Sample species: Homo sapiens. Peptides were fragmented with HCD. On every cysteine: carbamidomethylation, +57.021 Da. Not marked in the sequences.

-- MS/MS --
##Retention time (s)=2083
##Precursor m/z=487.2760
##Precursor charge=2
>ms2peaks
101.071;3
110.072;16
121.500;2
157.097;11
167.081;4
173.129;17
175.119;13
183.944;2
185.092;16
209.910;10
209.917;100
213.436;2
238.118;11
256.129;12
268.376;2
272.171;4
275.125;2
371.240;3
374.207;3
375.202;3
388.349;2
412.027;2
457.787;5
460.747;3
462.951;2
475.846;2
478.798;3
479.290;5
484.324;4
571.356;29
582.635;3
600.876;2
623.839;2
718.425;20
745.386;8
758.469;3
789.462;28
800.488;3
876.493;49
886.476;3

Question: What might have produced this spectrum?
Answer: PSAFSIVPR
Assignment confidence: confident, 99%

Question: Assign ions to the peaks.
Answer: 157.097 (a2) | 167.081 (b2-H2O) | 175.119 (y1) | 185.092 (b2) | 238.118 (b3-H2O) | 256.129 (b3) | 272.171 (y2) | 371.240 (y3) | 484.324 (y4) | 571.356 (y5) | 718.425 (y6) | 789.462 (y7) | 876.493 (y8)

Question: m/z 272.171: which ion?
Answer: The peak at m/z 272.171 is y2: the last 2 residues (PR), charge 1+.

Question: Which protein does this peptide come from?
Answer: MAX gene-associated protein (MGA, Q8IWI9), residues 2250 to 2258.

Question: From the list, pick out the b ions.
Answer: b2 and b3.